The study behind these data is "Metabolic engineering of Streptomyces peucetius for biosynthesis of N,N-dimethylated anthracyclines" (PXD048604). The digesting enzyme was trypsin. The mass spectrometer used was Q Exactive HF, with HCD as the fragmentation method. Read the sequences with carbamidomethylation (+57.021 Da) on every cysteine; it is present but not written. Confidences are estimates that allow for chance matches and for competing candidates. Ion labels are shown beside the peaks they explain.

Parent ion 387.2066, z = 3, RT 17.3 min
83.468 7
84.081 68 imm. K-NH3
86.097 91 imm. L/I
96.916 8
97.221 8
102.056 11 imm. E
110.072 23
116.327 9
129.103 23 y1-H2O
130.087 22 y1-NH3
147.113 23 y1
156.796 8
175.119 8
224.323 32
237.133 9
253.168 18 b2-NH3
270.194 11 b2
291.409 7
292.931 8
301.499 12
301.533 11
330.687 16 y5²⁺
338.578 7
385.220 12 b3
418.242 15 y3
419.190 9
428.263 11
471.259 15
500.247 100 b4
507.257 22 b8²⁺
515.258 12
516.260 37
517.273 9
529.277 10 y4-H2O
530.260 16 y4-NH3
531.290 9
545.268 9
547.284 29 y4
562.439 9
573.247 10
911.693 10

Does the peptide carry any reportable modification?
No, none.

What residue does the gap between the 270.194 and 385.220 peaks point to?
Between the peaks lies a gap of 115.026, matching aspartate (D), for which the residue mass is 115.027.

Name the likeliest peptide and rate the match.
1) IRDDIERDK: confident

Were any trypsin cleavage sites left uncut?
Yes, 2; the enzyme did not cut after R2 and R7.